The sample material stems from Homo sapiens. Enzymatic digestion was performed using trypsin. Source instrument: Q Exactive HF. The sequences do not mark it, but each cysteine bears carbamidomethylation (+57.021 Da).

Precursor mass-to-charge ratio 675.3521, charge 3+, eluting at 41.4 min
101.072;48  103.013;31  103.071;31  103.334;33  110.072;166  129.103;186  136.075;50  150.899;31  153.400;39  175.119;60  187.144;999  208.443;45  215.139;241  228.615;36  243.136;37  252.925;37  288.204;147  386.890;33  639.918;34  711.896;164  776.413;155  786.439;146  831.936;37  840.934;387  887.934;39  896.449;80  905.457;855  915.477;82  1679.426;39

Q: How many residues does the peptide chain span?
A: Its length is 17 residues.

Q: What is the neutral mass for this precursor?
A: Using (m/z − 1.00728) × 3, the mass is 2023.034 Da.

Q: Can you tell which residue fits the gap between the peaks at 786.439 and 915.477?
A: Gap of 129.038 observed, consistent with residue mass 129.043 for glutamate (E).

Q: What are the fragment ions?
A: 101.072 immonium Q, 110.072 immonium H, 175.119 y1, 187.144 a2, 215.139 b2, 243.136 int. LE, 288.204 y2, 711.896 y12 2+, 776.413 y13 2+, 786.439 y7, 831.936 y14-H2O 2+, 840.934 y14 2+, 896.449 y15-H2O 2+, 905.457 y15 2+, 915.477 y8

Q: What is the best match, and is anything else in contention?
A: TLEEETRIHEAAVQELR [near certain]

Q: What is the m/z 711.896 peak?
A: m/z 711.896 is assigned as y12 2+, that is, the last 12 residues (TRIHEAAVQELR), charge 2+.

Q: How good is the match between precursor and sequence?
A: We calculate m/z 675.3518, so the error is +0.5 ppm.

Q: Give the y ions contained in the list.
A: y1, y2, y7, y8, y12, y13, y14 and y15.

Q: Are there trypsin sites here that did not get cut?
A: 1, after R7.